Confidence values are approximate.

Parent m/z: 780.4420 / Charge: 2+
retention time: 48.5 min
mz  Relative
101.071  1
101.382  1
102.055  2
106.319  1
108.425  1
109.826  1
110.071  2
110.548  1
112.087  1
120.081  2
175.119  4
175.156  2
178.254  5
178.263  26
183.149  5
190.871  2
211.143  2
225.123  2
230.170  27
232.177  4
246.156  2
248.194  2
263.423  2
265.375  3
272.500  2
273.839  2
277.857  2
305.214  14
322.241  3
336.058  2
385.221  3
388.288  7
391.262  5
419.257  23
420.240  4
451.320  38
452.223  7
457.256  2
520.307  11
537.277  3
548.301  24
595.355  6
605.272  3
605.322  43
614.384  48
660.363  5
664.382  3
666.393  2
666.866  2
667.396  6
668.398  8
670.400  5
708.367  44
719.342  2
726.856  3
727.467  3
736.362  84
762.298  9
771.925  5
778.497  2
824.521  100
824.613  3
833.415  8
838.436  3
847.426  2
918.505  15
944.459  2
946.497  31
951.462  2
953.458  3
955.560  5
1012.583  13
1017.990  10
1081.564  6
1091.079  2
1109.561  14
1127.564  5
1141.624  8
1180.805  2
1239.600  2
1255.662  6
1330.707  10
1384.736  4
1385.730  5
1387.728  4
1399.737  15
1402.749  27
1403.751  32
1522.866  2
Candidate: (+304.21)-NEGMPIYK(+304.21)
Confidence: confident, 99%
Also possible: n/a
Modifications: a TMTpro tag on the N-terminus and a TMTpro tag on K8; Elemental formula: C58[13C]14H116N12[15N]4O19S; Mass error: +1.3 ppm; Bond coverage: 7 of 7; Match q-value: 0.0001; Protein's organism: Mus musculus; Precursor neutral mass: 1558.869 Da; Order taken from the database: none
Annotation:
102.06 → imm(E)
183.15 → int PI-CO
211.14 → int PI
305.21 → intact tag
391.26 → a1
419.26 → b1
451.32 → y1
520.31 → a2
548.30 → b2
605.32 → b3
614.38 → y2
708.37 → a4
719.34 → b4-NH3
727.47 → y3
736.36 → b4
771.93 → p-NH3++
824.52 → y4
833.42 → b5
918.51 → a6
946.50 → b6
955.56 → y5
1012.58 → y6
1081.56 → a7
1109.56 → b7
1141.62 → y7

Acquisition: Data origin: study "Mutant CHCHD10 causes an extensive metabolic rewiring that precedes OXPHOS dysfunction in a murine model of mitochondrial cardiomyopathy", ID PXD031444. The biological source of the sample is Mus musculus. Heart tissue was minced, homogenized and lysed in 9 M urea, 50 mM Tris pH 8 with phosphatase and protease inhibitors. LC-MS/MS was run on an Orbitrap Fusion Lumos. The sample: material: heart. Digestion: trypsin. Recorded with HCD fragmentation (instrument: Orbitrap Fusion Lumos).